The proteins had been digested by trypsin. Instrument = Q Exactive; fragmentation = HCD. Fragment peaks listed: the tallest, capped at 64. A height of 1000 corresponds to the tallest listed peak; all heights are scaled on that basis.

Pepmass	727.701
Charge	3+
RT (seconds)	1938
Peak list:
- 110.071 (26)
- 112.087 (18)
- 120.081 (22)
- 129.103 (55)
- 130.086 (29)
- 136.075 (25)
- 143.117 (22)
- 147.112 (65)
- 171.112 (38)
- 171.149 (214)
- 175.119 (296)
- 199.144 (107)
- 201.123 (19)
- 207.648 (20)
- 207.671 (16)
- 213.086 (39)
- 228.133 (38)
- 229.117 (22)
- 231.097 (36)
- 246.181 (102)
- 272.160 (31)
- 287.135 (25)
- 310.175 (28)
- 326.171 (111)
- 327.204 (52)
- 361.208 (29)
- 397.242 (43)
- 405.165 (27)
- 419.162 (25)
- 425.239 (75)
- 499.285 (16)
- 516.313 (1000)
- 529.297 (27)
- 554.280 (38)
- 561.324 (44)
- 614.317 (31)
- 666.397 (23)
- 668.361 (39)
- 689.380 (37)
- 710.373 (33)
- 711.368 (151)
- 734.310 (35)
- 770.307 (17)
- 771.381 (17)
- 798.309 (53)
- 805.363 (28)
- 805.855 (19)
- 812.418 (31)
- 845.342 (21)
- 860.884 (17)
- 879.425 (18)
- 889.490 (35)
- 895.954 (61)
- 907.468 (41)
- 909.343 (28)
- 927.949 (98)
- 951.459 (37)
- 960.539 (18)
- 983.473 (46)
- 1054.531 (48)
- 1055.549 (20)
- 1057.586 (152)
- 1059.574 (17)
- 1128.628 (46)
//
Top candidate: VVQPSEM[Oxidation]EHAPASLQSLDVK
Conf.: 0.99
PTMs: oxidation on M7 | Molecular formula: C93H153N25O33S | Backbone bonds with an ion: 13 of 19 | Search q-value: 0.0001 | Neutral mass: 2180.081 Da
Fragment ions: 147.112 (y1), 246.181 (y2), 361.208 (y3), 561.324 (y5), 689.380 (y6), 889.490 (y8), 960.539 (y9), 1057.586 (y10), 529.297 (y10^2), 1128.628 (y11), 771.381 (y14^2), 879.425 (y16^2), 927.949 (y17^2), 199.144 (b2), 327.204 (b3), 129.103 (y1-H2O), 130.086 (y1-NH3), 272.160 (y5-H2O^2), 895.954 (y17-CH4SO^2), 983.473 (y18-NH3^2), 310.175 (b3-NH3), 171.149 (a2), 110.071 (imm. H)